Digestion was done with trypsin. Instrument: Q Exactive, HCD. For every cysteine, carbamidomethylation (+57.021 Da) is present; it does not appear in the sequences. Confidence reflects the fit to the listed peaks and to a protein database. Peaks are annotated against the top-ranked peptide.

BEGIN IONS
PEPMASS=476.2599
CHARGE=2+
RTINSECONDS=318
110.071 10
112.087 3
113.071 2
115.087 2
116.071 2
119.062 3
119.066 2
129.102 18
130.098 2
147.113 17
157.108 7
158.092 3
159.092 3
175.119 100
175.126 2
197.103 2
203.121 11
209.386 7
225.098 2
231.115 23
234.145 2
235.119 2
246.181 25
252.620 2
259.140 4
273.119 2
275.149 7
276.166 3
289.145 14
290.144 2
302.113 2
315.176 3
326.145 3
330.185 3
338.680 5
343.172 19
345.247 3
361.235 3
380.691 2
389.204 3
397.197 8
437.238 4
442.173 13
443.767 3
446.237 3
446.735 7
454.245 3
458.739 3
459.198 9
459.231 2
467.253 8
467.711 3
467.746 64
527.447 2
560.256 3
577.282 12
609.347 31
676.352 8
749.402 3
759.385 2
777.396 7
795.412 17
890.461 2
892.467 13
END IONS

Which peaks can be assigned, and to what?
175.119: y1+
276.166: y2+
609.347: y5+
795.412: y7+
343.172: b3+
577.282: b5+
289.145: b5++
676.352: b6+
338.680: b6++
777.396: b7+
389.204: b7++
157.108: y1-H2O+
158.092: y1-NH3+
259.140: y2-NH3+
197.103: b2-NH3+
326.145: b3-NH3+
560.256: b5-NH3+
759.385: b7-H2O+
380.691: b7-NH3++
315.176: a3+
749.402: a7+
467.253: p-H2O++
467.746: p-NH3++
235.119: PH internal
110.071: immonium H
112.087: immonium R-NH3

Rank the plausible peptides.
RGEPHVTR
Certainty: 98%